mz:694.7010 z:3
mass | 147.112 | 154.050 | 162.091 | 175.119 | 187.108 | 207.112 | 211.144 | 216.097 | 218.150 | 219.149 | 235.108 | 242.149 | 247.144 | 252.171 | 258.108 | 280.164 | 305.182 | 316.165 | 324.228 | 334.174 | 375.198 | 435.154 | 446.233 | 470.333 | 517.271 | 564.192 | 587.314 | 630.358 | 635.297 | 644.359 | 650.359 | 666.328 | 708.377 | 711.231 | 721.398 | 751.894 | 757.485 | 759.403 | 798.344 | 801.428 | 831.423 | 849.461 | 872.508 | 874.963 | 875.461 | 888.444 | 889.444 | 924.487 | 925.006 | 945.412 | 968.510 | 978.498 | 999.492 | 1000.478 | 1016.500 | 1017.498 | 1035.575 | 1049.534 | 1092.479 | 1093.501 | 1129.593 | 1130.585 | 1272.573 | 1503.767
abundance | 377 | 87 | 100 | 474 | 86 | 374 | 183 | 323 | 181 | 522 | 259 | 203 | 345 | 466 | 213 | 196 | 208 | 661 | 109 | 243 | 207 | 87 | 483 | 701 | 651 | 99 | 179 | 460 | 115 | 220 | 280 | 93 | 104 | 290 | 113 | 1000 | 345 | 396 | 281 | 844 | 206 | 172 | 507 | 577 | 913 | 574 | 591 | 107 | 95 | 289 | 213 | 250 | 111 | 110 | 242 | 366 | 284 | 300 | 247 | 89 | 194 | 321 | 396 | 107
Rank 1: FSVFVSELSVRPVSNESAK
How sure: 99%
Other candidates: -
Elemental formula: C93H148N24O30 | Calculated mass: 2081.0793 Da | Error: +0.9 ppm | Taxon: Mus musculus | Precursor neutral mass: 2081.081 Da | Residues whose order the peaks leave open: F1-S2, E7-L8, S9-R11, P12-V13, S14-E16
Assigned peaks: y1 = 147.112, y2 = 218.150, y3 = 305.182, y6 = 635.297, y8 = 831.423, y11²⁺ = 587.314, y13²⁺ = 708.377, y14²⁺ = 751.894, y15²⁺ = 801.428, y16²⁺ = 874.963, y17²⁺ = 924.487, b2 = 235.108, b3 = 334.174, b3-H2O = 316.165, b9-H2O = 978.498, b14-NH3²⁺ = 759.403, a2 = 207.112, y16²⁺ isotope = 875.461

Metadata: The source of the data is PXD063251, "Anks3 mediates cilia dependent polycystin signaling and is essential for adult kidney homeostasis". The specimen is from Mus musculus. Recorded for this sample: strain: Pkd1 flox/flox; Pax8rtTA; TetOCre; material: primary kidney cell culture; extract: anti-Anks3 immunoprecipitate, 75 kDa gel band. Digestion was done with trypsin. Spectra from Q Exactive Plus.